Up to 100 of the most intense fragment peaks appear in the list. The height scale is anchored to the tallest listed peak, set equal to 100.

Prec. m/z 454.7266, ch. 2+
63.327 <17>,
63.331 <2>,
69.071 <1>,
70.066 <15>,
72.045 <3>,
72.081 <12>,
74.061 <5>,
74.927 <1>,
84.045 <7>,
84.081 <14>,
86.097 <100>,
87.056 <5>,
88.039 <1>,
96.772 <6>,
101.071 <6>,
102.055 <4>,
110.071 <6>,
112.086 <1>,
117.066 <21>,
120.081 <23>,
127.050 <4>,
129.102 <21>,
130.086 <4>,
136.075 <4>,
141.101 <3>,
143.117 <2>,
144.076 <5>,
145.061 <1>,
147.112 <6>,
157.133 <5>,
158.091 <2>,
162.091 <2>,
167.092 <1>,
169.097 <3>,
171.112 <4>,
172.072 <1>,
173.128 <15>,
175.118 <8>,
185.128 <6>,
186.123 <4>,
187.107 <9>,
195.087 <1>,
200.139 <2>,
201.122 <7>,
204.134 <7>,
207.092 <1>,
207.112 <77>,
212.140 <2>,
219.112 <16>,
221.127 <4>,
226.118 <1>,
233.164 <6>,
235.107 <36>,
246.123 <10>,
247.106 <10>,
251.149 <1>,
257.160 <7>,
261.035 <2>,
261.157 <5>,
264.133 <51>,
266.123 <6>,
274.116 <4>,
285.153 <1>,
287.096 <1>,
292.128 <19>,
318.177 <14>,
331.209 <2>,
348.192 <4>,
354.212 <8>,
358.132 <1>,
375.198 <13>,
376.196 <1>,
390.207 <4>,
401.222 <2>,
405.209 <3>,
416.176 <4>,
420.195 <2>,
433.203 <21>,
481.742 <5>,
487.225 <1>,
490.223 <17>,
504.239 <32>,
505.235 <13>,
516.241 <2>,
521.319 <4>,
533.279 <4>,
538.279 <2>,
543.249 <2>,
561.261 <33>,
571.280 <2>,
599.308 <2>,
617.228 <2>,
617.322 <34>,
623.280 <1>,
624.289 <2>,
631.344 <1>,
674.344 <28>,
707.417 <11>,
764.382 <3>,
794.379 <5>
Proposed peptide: (cam)-SFIADGNK, probability 0.70; or SFIADGNK(cam), probability 0.05
Same sequence; the site is what is uncertain.
Measured neutral mass: 907.439 Da
Assigned peaks (top candidate): 84.081 immonium K-NH3, 86.097 immonium L/I, 87.056 immonium N, 88.039 immonium D, 117.066 a1, 120.081 immonium F, 129.102 y1-H2O, 130.086 y1-NH3, 145.061 b1, 147.112 y1, 261.157 y2, 264.133 a2, 274.116 b2-H2O, 287.096 int. DGN, 292.128 b2, 318.177 y3, 358.132 int. ADGN, 405.209 b3, 416.176 y4-NH3, 433.203 y4, 504.239 y5, 599.308 y6-H2O, 617.322 y6

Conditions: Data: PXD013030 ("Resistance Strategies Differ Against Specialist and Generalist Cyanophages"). The sample: organism: Synechococcus; treatment: cyanophage infection. Enzyme used for proteolysis: trypsin. Spectra were recorded on Q Exactive using HCD fragmentation.